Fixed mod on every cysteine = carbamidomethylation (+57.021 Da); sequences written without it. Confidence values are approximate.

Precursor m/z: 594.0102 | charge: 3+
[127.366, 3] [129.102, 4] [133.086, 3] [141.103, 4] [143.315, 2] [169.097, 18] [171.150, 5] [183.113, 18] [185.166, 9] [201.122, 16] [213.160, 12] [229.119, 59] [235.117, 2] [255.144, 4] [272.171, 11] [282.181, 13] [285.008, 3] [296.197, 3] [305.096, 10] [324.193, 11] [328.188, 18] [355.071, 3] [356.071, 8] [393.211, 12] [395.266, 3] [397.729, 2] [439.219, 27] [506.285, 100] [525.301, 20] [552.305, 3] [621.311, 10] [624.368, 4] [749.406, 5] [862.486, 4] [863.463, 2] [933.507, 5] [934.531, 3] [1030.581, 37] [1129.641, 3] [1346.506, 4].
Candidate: (pyro)-QVLDLVVPALKDPHPR
Assignment confidence: 99%
Also possible: none in contention
Calculated mass: 1779.0043 Da
Intensity explained: 84%
Backbone bonds with an ion: 10 of 15
Protein's organism: Sordaria macrospora
Stretches of unproven order: Q1-L3, P8-A9, P13-H14, P15-R16
Assigned peaks:
[127.366, 3](unknown) [129.102, 4](unknown) [133.086, 3](unknown) [141.103, 4](internal PA-CO) [143.315, 2](unknown) [169.097, 18](internal PA) [171.150, 5](unknown) [183.113, 18](a2) [185.166, 9](internal VL-CO) [201.122, 16](internal LD-CO) [213.160, 12](internal VL) [229.119, 59](internal LD) [235.117, 2](internal PH) [255.144, 4](y2-NH3) [272.171, 11](y2) [282.181, 13](internal PAL) [285.008, 3](unknown) [296.197, 3](a3) [305.096, 10](unknown) [324.193, 11](b3) [328.188, 18](internal VLD) [355.071, 3](unknown) [356.071, 8](unknown) [393.211, 12](unknown) [395.266, 3](unknown) [397.729, 2](unknown) [439.219, 27](b4) [506.285, 100](y4) [525.301, 20](internal PALKD) [552.305, 3](b5) [621.311, 10](y5) [624.368, 4](unknown) [749.406, 5](y6) [862.486, 4](y7) [863.463, 2](unknown) [933.507, 5](unknown) [934.531, 3](unknown) [1030.581, 37](y9) [1129.641, 3](y10) [1346.506, 4](unknown).

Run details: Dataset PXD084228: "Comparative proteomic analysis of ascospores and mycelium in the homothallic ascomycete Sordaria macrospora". Derived from Sordaria macrospora. Conditions of this sample: genotype: wild type; medium: SWG medium. Enzyme used for proteolysis: trypsin. The peptide ions were fragmented by HCD; the mass spectrometer was Q Exactive HF.